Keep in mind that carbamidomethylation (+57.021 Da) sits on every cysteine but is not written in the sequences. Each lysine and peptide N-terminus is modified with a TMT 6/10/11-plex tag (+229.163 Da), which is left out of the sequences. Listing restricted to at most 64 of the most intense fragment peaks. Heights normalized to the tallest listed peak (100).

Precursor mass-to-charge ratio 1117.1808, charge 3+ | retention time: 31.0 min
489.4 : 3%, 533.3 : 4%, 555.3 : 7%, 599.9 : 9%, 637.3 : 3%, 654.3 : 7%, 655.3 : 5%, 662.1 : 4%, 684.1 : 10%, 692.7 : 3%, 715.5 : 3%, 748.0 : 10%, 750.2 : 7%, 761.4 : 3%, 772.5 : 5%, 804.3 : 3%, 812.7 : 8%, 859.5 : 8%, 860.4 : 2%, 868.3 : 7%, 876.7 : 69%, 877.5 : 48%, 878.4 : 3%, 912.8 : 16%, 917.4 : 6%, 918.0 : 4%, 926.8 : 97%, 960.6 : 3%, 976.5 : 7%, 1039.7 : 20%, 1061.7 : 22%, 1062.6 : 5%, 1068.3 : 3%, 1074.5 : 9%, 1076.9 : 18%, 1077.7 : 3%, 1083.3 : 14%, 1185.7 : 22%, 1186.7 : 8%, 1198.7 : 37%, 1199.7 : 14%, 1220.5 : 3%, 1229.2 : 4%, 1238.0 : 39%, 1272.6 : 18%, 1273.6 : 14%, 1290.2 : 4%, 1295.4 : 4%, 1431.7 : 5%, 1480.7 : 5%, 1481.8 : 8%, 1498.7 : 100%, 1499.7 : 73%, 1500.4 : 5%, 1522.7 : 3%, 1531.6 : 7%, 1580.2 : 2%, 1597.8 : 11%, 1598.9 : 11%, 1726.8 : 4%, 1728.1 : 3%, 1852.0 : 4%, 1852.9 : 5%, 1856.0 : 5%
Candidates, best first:
1) SSEEVDGQHPAQEEVPESPQTSGPEAENR, secure, 99%
Mods: only the fixed ones; Precursor error: +0.7 ppm; Backbone bonds with an ion: 18 of 28; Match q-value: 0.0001; Protein: CapZ-interacting protein (RCSD1, Q6JBY9); Neutral mass: 3348.521 Da; Order not fixed by the main ion series: S1-E3, E4-V5, G7-Q8, P10-A11, P16-E17, P19-Q20, P24-E25, A26-E27, N28-R29
Matched peaks: y4 (489.4); b3 (533.3); b9(2+) (599.9); b11(2+) (684.1); y6 (715.5); b12(2+) (748.0); y14(2+) (750.2); b5 (761.4); y7 (772.5); b13(2+) (812.7); y8 (859.5); y8+i (860.4); b6 or b14(2+) (876.7); b15(2+) (926.8); y9 (960.6); b17(2+) (1039.7); b8 (1061.7); b8+i (1062.6); b18-H2O(2+) or b18-NH3(2+) (1074.5); y20(2+) (1076.9); b18(2+) (1083.3); y11 (1185.7); y11+i (1186.7); b9 (1198.7); b9+i (1199.7); y23(2+) (1238.0); y12 (1272.6); y12+i (1273.6); y24(2+) (1295.4); y14-NH3 (1481.8); y14 (1498.7); y14+i (1499.7); b27(2+) (1531.6); y15 (1597.8); y15+i (1598.9); y16 (1726.8); b15 (1852.0); b15+i (1852.9); y17 (1856.0)

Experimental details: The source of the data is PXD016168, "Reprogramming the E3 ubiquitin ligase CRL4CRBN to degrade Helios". The sample analysed here came from Homo sapiens. The peptides result from digestion with trypsin. The instrument in this experiment was Orbitrap Fusion Lumos; ions were fragmented by CID. Fragment tolerance: 0.5 m/z.